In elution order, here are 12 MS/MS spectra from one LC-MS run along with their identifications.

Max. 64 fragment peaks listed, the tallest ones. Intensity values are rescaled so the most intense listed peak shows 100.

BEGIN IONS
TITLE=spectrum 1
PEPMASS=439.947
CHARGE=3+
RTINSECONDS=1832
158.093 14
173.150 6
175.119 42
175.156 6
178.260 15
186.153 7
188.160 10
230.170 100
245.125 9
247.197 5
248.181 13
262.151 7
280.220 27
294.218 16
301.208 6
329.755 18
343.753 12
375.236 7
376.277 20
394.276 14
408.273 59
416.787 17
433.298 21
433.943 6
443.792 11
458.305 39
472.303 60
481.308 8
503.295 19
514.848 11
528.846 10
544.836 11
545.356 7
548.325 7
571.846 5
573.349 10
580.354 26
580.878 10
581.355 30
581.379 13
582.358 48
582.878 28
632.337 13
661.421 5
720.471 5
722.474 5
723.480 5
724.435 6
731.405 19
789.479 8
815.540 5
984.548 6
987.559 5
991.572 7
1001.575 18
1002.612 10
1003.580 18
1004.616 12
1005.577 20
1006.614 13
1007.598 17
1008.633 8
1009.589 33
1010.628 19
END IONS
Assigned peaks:
175.119 y1
262.151 y2
375.236 y3
503.295 y4
632.337 y5
731.405 y6
294.218 b1++
343.753 b2++
815.540 b3
408.273 b3++
472.303 b4++
528.846 b5++
158.093 y1-NH3
245.125 y2-NH3
433.943 prec-H2O+++
230.170 tag ion
Plausible peptides: {"[TMT6plex]-K[TMT6plex]VEQLSR": 0.99}
PTMs: a TMT 6/10/11-plex tag on the N-terminus and a TMT 6/10/11-plex tag on K1; Matched intensity: 37%; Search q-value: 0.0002; Taxon: Cricetulus griseus

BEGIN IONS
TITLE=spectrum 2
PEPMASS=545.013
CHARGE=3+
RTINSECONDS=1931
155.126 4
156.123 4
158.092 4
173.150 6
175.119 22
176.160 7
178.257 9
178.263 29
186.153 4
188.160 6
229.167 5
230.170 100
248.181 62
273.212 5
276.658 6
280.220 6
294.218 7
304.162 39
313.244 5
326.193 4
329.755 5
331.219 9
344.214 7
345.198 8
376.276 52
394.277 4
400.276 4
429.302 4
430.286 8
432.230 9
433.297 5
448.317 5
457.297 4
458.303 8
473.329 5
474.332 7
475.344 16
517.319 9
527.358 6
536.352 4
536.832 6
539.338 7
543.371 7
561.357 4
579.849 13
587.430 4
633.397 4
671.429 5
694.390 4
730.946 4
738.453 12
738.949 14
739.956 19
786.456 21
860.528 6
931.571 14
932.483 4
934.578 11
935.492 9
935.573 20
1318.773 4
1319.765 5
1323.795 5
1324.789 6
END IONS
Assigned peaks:
376.276 y1
475.344 y2
587.430 b1
294.218 b1++
394.277 b3++
458.303 b4++
579.849 b6++
539.338 prec-NH3+++
230.170 tag ion
Plausible peptides: {"[TMT6plex]-K[TMT6plex]VTQQDVK[TMT6plex]": 0.98}
PTMs: a TMT 6/10/11-plex tag on the N-terminus, a TMT 6/10/11-plex tag on K1 and a TMT 6/10/11-plex tag on K8; Matched intensity: 29%; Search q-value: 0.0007

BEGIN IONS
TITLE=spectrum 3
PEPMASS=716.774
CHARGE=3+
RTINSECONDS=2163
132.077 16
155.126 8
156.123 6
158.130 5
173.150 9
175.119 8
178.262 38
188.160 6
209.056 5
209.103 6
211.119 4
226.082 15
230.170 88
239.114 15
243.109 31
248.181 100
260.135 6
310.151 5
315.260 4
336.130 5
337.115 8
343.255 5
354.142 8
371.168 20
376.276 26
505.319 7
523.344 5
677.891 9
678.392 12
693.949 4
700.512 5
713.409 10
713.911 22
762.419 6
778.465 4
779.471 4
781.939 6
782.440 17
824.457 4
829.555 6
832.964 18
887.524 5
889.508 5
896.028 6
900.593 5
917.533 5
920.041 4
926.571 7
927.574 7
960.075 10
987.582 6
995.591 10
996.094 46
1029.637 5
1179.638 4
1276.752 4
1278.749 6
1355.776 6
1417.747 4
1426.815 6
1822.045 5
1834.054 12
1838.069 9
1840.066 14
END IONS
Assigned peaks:
376.276 y1
505.319 y2
762.419 y4
343.255 b1
700.512 b2
829.555 b3
900.593 b4
1029.637 b5
693.949 b6++
315.260 a1
230.170 tag ion
Plausible peptides: {"[TMT6plex]-LK[TMT6plex]EAEK[TMT6plex]QEEK[TMT6plex]": 0.90}
PTMs: a TMT 6/10/11-plex tag on the N-terminus, a TMT 6/10/11-plex tag on K2, a TMT 6/10/11-plex tag on K6 and a TMT 6/10/11-plex tag on K10; Matched intensity: 21%; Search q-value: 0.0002

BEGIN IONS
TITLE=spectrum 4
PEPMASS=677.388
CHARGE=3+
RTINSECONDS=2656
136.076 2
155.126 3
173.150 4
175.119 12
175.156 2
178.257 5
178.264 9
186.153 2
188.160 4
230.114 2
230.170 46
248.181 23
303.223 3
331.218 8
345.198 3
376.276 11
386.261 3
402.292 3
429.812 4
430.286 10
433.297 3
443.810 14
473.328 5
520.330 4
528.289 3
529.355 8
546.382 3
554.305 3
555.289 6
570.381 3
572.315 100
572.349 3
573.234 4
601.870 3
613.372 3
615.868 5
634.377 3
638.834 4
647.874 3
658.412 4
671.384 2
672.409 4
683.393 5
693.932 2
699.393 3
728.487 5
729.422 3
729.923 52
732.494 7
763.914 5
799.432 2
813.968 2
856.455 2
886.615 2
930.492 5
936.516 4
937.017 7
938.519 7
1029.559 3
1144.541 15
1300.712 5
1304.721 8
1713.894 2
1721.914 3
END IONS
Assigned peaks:
175.119 y1
572.315 y5
1144.541 y10
331.218 b1
430.286 b2
529.355 b3
886.615 b4
443.810 b4++
572.349 b6++
615.868 b7++
672.409 b8++
729.923 b9++
813.968 b11++
554.305 y5-H2O
555.289 y5-NH3
303.223 a1
402.292 a2
671.384 prec-H2O+++
230.114 internal TQ
573.234 internal PC[Carbamidomethyl]SLD
230.170 tag ion
Plausible peptides: {"[TMT6plex]-TVVK[TMT6plex]PC[Carbamidomethyl]SLDPATQR": 0.99}
PTMs: a TMT 6/10/11-plex tag on the N-terminus, a TMT 6/10/11-plex tag on K4 and carbamidomethylation on C6; Matched intensity: 61%; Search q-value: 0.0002; Taxon: Cricetulus griseus

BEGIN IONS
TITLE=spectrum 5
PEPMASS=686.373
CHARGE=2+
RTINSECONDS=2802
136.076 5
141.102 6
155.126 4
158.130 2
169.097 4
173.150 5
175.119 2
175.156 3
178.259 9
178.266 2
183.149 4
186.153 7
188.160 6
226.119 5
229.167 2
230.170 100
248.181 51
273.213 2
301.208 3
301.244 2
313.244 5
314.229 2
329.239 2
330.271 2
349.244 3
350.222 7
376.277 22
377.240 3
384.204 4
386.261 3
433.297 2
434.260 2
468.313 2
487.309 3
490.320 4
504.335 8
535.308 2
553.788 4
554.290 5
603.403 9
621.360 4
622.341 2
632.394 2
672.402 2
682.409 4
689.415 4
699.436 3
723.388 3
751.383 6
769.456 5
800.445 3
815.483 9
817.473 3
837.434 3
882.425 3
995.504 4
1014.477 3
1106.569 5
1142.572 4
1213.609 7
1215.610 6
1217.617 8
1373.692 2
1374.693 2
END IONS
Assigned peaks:
376.277 y1
490.320 y2
621.360 y3
837.434 y5
995.504 y7
377.240 b1
434.260 b2
535.308 b3
622.341 b4
751.383 b5
882.425 b6
349.244 a1
723.388 a5
230.170 tag ion
Plausible peptides: {"[TMT6plex]-FGTSEMNK[TMT6plex]": 0.90}
PTMs: a TMT 6/10/11-plex tag on the N-terminus and a TMT 6/10/11-plex tag on K8; Matched intensity: 39%; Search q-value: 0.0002

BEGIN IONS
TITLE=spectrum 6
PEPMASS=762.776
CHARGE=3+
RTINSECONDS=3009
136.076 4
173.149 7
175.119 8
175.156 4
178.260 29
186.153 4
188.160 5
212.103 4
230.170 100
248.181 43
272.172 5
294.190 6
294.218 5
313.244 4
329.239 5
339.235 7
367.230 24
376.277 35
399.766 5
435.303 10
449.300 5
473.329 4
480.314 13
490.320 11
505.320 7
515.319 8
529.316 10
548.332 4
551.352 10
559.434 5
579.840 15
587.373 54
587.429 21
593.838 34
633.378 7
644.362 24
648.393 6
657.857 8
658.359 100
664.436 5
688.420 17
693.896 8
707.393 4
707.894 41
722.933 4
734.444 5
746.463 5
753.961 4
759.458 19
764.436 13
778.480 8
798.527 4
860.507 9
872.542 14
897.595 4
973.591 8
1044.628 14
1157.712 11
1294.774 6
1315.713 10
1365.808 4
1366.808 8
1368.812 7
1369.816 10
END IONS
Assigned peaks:
376.277 y1
490.320 y2
587.373 y3
294.190 y3++
688.420 y4
759.458 y5
872.542 y6
587.429 b1
294.218 b1++
798.527 b3
399.766 b3++
897.595 b4
449.300 b4++
529.316 b5++
593.838 b6++
1315.713 b7
658.359 b7++
707.894 b8++
764.436 b9++
559.434 a1
212.103 internal PN
230.170 tag ion
Plausible peptides: {"[TMT6plex]-K[TMT6plex]PNVC[Carbamidomethyl]EEVLATPNK[TMT6plex]": 0.99}
PTMs: a TMT 6/10/11-plex tag on the N-terminus, a TMT 6/10/11-plex tag on K1, carbamidomethylation on C5 and a TMT 6/10/11-plex tag on K14; Matched intensity: 57%; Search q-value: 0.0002; Taxon: Cricetulus griseus

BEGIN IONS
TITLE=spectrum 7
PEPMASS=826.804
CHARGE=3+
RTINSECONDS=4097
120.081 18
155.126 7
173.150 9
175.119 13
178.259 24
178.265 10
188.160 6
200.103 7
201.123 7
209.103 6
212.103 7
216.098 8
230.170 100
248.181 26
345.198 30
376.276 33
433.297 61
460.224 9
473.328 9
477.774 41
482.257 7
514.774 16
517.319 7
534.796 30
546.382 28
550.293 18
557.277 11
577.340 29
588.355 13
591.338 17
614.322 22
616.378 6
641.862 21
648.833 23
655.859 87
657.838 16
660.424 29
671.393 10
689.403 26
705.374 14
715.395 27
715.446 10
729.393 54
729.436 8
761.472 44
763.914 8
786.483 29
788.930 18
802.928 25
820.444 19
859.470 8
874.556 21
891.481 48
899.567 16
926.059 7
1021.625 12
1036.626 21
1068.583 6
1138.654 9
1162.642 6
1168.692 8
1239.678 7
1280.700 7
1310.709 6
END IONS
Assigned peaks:
376.276 y1
433.297 y2
546.382 y3
660.424 y4
761.472 y5
874.556 y6
1021.625 y7
1168.692 y8
820.444 y12++
345.198 b1
482.257 b2
477.774 b4++
1068.583 b5
534.796 b5++
591.338 b6++
1310.709 b7
655.859 b7++
729.393 b8++
802.928 b9++
859.470 b10++
1280.700 y9-NH3
216.098 internal TN
120.081 imm F
230.170 tag ion
Plausible peptides: {"[TMT6plex]-DHK[TMT6plex]DNLEFFLTNLGK[TMT6plex]": 0.99}
PTMs: a TMT 6/10/11-plex tag on the N-terminus, a TMT 6/10/11-plex tag on K3 and a TMT 6/10/11-plex tag on K15; Matched intensity: 54%; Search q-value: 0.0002

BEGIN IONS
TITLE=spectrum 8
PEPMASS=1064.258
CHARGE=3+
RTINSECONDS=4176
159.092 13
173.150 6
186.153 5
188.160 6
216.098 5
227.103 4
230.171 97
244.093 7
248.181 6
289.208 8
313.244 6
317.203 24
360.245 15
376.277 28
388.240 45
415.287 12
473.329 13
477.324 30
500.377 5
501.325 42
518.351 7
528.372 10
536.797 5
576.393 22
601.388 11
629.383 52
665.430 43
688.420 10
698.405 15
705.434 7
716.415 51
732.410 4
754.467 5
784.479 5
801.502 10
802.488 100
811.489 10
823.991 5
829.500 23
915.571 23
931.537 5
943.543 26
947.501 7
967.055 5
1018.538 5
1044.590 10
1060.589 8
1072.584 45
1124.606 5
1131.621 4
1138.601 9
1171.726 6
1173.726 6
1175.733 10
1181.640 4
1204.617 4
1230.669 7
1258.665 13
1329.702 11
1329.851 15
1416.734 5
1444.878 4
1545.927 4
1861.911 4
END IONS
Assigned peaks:
376.277 y1
477.324 y2
576.393 y3
705.434 y4
802.488 y5
915.571 y6
1329.851 y8
665.430 y8++
1444.878 y9
1545.927 y10
823.991 y11++
931.537 y13++
967.055 y14++
1181.640 y17++
317.203 b1
388.240 b2
501.325 b3
629.383 b4
716.415 b5
829.500 b6
943.543 b7
1072.584 b8
1258.665 b9
1329.702 b10
1416.734 b11
1861.911 b15
1138.601 b17++
784.479 y5-H2O
698.405 b5-H2O
811.489 b6-H2O
289.208 a1
360.245 a2
473.329 a3
601.388 a4
688.420 a5
801.502 a6
1044.590 a8
1230.669 a9
216.098 internal QS
227.103 internal PE
244.093 internal NE
415.287 internal GK[TMT6plex]
528.372 internal GK[TMT6plex]L
159.092 imm W
230.171 tag ion
Plausible peptides: {"[TMT6plex]-SALQSINEWASQTTDGK[TMT6plex]LPEVTK[TMT6plex]": 0.99}
PTMs: a TMT 6/10/11-plex tag on the N-terminus, a TMT 6/10/11-plex tag on K17 and a TMT 6/10/11-plex tag on K23; Matched intensity: 89%; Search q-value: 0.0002

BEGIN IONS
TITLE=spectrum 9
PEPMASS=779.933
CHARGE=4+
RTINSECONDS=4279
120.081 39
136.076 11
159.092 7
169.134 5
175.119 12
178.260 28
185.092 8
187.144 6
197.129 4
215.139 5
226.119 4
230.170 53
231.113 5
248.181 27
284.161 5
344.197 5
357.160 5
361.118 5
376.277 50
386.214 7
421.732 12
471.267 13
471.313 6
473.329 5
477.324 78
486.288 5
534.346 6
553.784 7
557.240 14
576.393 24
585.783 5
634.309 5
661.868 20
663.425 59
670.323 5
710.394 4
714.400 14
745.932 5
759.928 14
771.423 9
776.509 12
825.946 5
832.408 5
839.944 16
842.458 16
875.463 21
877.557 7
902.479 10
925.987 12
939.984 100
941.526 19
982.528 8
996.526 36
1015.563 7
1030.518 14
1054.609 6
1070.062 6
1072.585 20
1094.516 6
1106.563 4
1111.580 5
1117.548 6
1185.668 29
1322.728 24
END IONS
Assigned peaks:
376.277 y1
477.324 y2
576.393 y3
663.425 y4
776.509 y5
877.557 y6
486.288 b2
714.400 b4
902.479 b6
1015.563 b7
1072.585 b8
1185.668 b9
1322.728 b10
661.868 b10++
710.394 b11++
759.928 b12++
839.944 b13++
875.463 b14++
939.984 b15++
996.526 b16++
1070.062 b17++
1111.580 b18-H2O++
169.134 internal PV-CO
187.144 internal TI-CO
197.129 internal PV
215.139 internal TI
357.160 internal PVC[Carbamidomethyl]
361.118 internal C[Carbamidomethyl]AE
557.240 internal PVC[Carbamidomethyl]AE
670.323 internal PVC[Carbamidomethyl]AEI
120.081 imm F
230.170 tag ion
Plausible peptides: {"[TMT6plex]-QQLDSTIGIHPVC[Carbamidomethyl]AEIFTTLSVTK[TMT6plex]": 0.99}
PTMs: a TMT 6/10/11-plex tag on the N-terminus, carbamidomethylation on C13 and a TMT 6/10/11-plex tag on K24; Matched intensity: 70%; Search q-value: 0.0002

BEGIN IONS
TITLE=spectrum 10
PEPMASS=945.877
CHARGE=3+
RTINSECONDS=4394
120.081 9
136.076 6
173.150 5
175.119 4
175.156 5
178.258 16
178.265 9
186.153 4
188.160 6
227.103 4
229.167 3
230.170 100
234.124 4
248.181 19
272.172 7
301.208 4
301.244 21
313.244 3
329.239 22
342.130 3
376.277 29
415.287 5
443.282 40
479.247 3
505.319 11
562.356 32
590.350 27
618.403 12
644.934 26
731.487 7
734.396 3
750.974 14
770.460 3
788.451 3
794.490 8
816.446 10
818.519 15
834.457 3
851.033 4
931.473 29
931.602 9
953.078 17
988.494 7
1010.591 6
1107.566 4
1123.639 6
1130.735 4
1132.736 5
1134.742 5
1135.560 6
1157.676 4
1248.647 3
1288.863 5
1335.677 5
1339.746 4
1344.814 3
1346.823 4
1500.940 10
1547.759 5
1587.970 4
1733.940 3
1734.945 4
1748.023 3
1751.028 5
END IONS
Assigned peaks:
376.277 y1
505.319 y2
618.403 y3
731.487 y4
818.519 y5
931.602 y6
1288.863 y7
644.934 y7++
1500.940 y9
750.974 y9++
1587.970 y10
794.490 y10++
851.033 y11++
953.078 y13++
329.239 b1
443.282 b2
590.350 b3
816.446 b5
301.244 a1
415.287 a2
562.356 a3
788.451 a5
227.103 internal PE
770.460 internal PDK[TMT6plex]LS
120.081 imm F
230.170 tag ion
Plausible peptides: {"[TMT6plex]-VNFPENGFLSPDK[TMT6plex]LSLLEK[TMT6plex] at M+1": 0.90}
PTMs: a TMT 6/10/11-plex tag on the N-terminus, a TMT 6/10/11-plex tag on K13 and a TMT 6/10/11-plex tag on K19; Matched intensity: 67%

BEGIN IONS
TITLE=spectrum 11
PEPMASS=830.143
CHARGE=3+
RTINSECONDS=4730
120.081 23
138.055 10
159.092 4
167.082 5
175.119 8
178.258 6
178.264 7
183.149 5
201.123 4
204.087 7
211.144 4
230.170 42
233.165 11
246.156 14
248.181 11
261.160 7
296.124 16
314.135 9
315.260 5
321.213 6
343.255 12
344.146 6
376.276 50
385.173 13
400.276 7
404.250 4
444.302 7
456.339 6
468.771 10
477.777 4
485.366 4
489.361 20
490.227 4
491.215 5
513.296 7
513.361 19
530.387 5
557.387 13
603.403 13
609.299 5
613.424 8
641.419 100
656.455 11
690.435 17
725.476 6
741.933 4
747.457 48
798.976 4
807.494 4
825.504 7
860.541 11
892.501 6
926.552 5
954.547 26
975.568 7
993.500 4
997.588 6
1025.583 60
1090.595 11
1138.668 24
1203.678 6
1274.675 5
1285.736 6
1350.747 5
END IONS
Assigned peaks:
376.276 y1
489.361 y2
603.403 y3
690.435 y4
747.457 y5
860.541 y6
975.568 y7
1090.595 y8
1203.678 y9
1350.747 y10
343.255 b1
400.276 b2
513.361 b3
641.419 b4
825.504 b6
954.547 b7
1025.583 b8
1138.668 b9
1285.736 b10
807.494 b6-H2O
315.260 a1
485.366 a3
613.424 a4
926.552 a7
997.588 a8
233.165 internal IF-CO
261.160 internal IF
296.124 internal PSE-H2O
314.135 internal PSE
344.146 internal LDD
385.173 internal PSEA
491.215 internal FLDD
120.081 imm F
230.170 tag ion
Plausible peptides: {"[TMT6plex]-LGLQPSEAIFLDDLGSNLK[TMT6plex]": 0.99}
PTMs: a TMT 6/10/11-plex tag on the N-terminus and a TMT 6/10/11-plex tag on K19; Matched intensity: 76%; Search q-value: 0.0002

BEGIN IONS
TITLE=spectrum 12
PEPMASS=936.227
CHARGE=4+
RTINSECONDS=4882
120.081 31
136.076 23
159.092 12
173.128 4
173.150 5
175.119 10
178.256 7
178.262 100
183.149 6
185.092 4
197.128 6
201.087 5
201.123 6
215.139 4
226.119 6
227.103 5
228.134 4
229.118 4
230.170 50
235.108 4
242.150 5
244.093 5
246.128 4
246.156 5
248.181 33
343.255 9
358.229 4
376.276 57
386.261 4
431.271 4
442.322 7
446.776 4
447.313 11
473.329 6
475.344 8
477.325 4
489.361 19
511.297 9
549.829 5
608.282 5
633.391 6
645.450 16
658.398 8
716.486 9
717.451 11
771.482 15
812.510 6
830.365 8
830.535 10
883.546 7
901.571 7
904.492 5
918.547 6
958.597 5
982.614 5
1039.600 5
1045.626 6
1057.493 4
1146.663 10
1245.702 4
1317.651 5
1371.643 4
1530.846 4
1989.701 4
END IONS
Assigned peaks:
376.276 y1
447.313 y2
633.391 y3
658.398 b4
771.482 b5
918.547 b6
1146.663 b8
120.081 imm F
159.092 imm W
230.170 tag ion
Plausible peptides: {"[TMT6plex]-SLLDLFLDMEAATGQEVELC[Carbamidomethyl]LEC[Carbamidomethyl]IEWAK[TMT6plex]": 0.90}
PTMs: a TMT 6/10/11-plex tag on the N-terminus, carbamidomethylation on C20, carbamidomethylation on C23 and a TMT 6/10/11-plex tag on K28; Matched intensity: 30%; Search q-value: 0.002; Taxon: Cricetulus griseus

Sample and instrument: The sample is from Cricetulus griseus. The study compares the proteomes of antibody-producing Chinese hamster lung (CHL-YN) cells, antibody-producing CHO-K1 cells and Chinese hamster lung tissue. The aim is to find which features of the fast-growing CHL-YN host come from the tissue and which are unique to the cell line. Biological triplicates of each group were TMT10plex-labelled, pooled and fractionated into 24 fractions, so each run holds all groups. Experimental condition: tmt channels: CHO-K1-IgG cells, CHL-YN-IgG cells, lung tissue (triplicates); fraction: 12. Digestion enzyme: trypsin. Data were collected with HCD fragmentation on Orbitrap Fusion Lumos.